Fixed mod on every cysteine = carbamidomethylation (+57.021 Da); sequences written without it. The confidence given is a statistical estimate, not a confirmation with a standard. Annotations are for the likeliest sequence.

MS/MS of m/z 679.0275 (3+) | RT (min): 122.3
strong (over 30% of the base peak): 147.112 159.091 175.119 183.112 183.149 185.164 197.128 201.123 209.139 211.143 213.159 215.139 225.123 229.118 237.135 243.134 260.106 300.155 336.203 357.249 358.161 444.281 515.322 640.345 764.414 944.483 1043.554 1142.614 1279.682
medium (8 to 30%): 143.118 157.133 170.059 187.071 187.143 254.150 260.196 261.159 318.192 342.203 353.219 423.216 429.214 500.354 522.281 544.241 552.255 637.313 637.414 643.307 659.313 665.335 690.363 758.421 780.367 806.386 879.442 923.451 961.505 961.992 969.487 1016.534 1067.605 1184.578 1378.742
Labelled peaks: 147.112 -> y1, 159.091 -> immonium W, 183.149 -> internal-PL-CO, 187.071 -> internal-GE, 201.123 -> a2, 209.139 -> internal-VH-CO, 211.143 -> internal-PL, 215.139 -> internal-LE-CO, 225.123 -> internal-LE-H2O, 229.118 -> b2, 237.135 -> internal-VH, 243.134 -> internal-LE, 260.196 -> y2, 336.203 -> internal-VHV, 342.203 -> b3, 357.249 -> y3, 358.161 -> internal-DLE, 423.216 -> internal-WVH, 429.214 -> internal-LEW, 444.281 -> y4, 515.322 -> y5, 522.281 -> y10++, 544.241 -> internal-DLEW, 552.255 -> internal-EWVH, 640.345 -> y12++, 758.421 -> y7, 879.442 -> b16-H2O++, 944.483 -> y9, 961.505 -> y17++, 1043.554 -> y10, 1142.614 -> y11, 1279.682 -> y12, 1378.742 -> y13
Proposed peptides:
* IDLEWVHVVGEGWASPLK: 99%
Mods: none | Elemental formula: C96H143N23O26 | Theoretical neutral mass: 2034.0575 Da | Intensity explained: 67% | Backbone bonds with an ion: 14 of 17 | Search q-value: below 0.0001 | Protein match: sulfate adenylyltransferase (LOC100805275, I1LWX5) | Protein positions: 112-129

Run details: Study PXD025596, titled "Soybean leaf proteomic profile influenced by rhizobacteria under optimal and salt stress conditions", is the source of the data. The sample originates from Glycine max. Experimental condition: material: leaf; setting: growth chamber, vermiculite; time: 28 days after planting. Protease used: trypsin. Analysis was carried out on Q Exactive HF.